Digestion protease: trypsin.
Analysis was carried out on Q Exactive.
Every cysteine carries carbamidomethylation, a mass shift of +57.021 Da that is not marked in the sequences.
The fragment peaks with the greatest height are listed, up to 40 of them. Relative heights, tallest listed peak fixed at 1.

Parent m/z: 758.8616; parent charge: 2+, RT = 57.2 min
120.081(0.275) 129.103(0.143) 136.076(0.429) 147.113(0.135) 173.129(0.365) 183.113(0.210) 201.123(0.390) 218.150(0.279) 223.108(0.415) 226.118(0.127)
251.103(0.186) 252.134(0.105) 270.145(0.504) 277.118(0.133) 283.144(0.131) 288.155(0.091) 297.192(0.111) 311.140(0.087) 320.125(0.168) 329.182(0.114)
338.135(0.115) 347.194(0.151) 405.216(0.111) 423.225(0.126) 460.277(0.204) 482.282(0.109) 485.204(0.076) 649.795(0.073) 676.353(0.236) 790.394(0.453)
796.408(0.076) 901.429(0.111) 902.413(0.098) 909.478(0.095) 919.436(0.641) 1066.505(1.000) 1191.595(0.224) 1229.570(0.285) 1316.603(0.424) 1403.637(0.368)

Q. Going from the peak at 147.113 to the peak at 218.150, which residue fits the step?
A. Peak-to-peak difference 71.037; matches alanine (A), residue mass 71.037.

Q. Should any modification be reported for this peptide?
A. Negative.

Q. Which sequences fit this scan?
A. ISSYFENSELEAK [confident]

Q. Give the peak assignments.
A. 120.081 immonium F, 129.103 y_1-H2O, 136.076 immonium Y, 147.113 y_1, 173.129 a_2, 183.113 b_2-H2O, 201.123 b_2, 218.150 y_2, 223.108 int(SY-CO), 251.103 int(SY), 270.145 b_3-H2O, 277.118 int(FE), 283.144 int(YF-CO), 288.155 b_3, 311.140 int(YF), 320.125 int(SSY-H2O), 329.182 y_3-H2O, 338.135 int(SSY), 347.194 y_3, 460.277 y_4, 485.204 int(SSYF), 649.795 y_11-H2O²⁺, 676.353 y_6, 790.394 y_7, 901.429 y_8-H2O, 902.413 y_8-NH3, 919.436 y_8, 1066.505 y_9, 1229.570 y_10, 1316.603 y_11, 1403.637 y_12

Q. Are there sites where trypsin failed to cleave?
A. No.

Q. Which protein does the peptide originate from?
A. ABC transporter substrate-binding protein (F7D13_02645, A0ABX6EGD5, Methylocystis rosea), residues 383 to 395; number of other genes with the same peptide: 1.

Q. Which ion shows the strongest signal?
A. m/z 1066.505 represents y_9, namely the last 9 residues (FENSELEAK), charge 1+.

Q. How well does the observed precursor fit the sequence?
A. The computed m/z is 758.8619; the error is therefore -0.4 ppm.